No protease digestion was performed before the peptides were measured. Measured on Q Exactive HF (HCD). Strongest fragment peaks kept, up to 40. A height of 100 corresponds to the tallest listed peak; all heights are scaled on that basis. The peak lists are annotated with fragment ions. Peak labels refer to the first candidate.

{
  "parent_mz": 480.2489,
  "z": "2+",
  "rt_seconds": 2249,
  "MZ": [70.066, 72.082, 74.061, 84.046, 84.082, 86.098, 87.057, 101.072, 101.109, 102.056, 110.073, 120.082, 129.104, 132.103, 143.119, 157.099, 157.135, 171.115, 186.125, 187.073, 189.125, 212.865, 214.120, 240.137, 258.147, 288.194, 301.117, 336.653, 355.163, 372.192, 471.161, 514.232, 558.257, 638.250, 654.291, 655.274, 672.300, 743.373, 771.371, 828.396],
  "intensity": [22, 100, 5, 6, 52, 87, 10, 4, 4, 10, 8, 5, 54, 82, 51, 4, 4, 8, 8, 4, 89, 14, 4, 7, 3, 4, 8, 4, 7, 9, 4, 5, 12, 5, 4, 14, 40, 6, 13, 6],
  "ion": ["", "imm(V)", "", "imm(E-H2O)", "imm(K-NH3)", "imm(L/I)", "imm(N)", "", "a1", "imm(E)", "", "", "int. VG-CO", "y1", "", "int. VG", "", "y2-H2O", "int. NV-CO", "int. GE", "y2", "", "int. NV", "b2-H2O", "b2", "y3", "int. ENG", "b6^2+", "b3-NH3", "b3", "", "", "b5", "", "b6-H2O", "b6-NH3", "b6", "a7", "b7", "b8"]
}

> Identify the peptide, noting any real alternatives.
KENGENVGL
Confidence in the match: almost certain, 99%